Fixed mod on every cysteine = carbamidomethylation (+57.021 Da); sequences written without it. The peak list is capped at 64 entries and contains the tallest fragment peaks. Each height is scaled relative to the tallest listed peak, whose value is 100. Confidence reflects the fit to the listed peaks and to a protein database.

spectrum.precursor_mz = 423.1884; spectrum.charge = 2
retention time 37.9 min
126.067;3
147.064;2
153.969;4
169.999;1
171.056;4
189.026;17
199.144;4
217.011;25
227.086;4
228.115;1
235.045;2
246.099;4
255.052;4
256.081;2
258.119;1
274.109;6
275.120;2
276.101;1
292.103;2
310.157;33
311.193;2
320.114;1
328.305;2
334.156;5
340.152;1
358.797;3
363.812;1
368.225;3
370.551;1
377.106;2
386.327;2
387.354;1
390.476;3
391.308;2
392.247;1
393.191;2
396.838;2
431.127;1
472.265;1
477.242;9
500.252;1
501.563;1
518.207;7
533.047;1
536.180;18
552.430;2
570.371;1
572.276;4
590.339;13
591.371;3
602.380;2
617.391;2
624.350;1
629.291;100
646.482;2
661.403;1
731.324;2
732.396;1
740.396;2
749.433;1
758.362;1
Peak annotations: y5 629.29; b5 536.18; b5-H2O 518.21; b3 274.11; y4 572.28; a3 246.10; y6 758.36
First choice: SEGFDYK [fairly high]
Elemental formula: C38H52N8O14 | Calculated monoisotopic mass: 844.3603 Da | Precursor error: +2.3 ppm | Matched intensity: 42% | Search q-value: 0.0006 | Measured neutral mass: 844.362 Da

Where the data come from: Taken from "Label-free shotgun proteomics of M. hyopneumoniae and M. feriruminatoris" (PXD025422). Species listed for the study: Mesomycoplasma hyopneumoniae 232 and Mycoplasma feriruminatoris. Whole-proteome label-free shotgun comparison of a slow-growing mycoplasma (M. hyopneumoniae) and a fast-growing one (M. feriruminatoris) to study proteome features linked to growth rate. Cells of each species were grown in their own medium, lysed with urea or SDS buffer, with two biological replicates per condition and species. The sample: strain: 232; material: cells; medium: Hayflick medium without glucose with 0.5% sodium pyruvate; time: 48 h growth. Cleavage enzyme: trypsin. How were the spectra acquired? On LTQ Orbitrap Velos, using CID.